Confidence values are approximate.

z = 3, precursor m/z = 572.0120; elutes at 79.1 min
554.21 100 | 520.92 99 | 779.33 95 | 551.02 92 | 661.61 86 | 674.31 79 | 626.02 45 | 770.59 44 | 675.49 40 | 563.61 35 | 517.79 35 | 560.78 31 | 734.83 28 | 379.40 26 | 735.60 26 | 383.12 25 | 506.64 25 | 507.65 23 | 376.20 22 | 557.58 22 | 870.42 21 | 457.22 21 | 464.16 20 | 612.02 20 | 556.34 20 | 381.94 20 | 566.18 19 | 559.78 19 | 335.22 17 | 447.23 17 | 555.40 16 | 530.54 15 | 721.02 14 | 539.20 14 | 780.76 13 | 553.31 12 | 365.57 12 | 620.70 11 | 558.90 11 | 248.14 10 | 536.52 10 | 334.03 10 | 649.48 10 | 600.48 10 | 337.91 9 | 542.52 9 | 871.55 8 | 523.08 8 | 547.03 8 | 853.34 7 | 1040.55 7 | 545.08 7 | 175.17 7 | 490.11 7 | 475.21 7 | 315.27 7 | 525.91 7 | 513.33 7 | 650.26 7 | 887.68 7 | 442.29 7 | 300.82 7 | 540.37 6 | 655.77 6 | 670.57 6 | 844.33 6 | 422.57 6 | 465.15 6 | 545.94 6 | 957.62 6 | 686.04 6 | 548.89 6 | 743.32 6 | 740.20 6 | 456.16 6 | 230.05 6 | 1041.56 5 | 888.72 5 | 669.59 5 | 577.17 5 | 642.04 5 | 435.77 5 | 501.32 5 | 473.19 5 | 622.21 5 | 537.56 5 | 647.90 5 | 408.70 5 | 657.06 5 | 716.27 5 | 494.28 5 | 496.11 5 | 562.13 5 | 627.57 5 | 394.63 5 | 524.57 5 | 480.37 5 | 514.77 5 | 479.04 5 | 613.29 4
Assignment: [TMT6plex]-LREELK[Acetyl]PIAFAR
Probability correct: 99%
Formula: C76[13C]4H133N20[15N]O20 | Monoisotopic mass: 1713.0140 Da | Precursor mass error: +0.1 ppm | Share of listed intensity explained: 36% | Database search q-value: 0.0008 | Protein match: Lipoamide acyltransferase component of branched-chain alpha-keto acid dehydrogenase complex, mitochondrial (DBT, P11182) | Taxon: Homo sapiens
Peak labels: 175.17 is y1 | 464.16 is y4 | 577.17 is y5 | 674.31 is y6 | 337.91 is y6++ | 844.33 is y7 | 957.62 is y8 | 379.40 is b4++ | 870.42 is b5 | 1040.55 is b6 | 520.92 is b6++ | 626.02 is b8++ | 661.61 is b9++ | 734.83 is b10++ | 770.59 is b11++ | 376.20 is y3-NH3 | 447.23 is y4-NH3 | 566.18 is p-H2O+++ | 465.15 is y4 isotope | 675.49 is y6 isotope | 871.55 is b5 isotope | 1041.56 is b6 isotope

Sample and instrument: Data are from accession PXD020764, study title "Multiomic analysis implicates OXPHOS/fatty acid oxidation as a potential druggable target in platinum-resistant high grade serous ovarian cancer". In terms of species, the sample is from Homo sapiens. Experimental condition: material: cells; health: high grade serous ovarian cancer; extract: acetyl-lysine peptide enrichment (acetylome); multiplexed conditions: cell line pairs (platinum-sensitive and resistant), carboplatin 8 h, 24 h or vehicle, plus bridge channel. The digestion used trypsin. Instrument and fragmentation method: Orbitrap Fusion, CID. Fragments were measured at unit resolution, so match them within 0.5 m/z.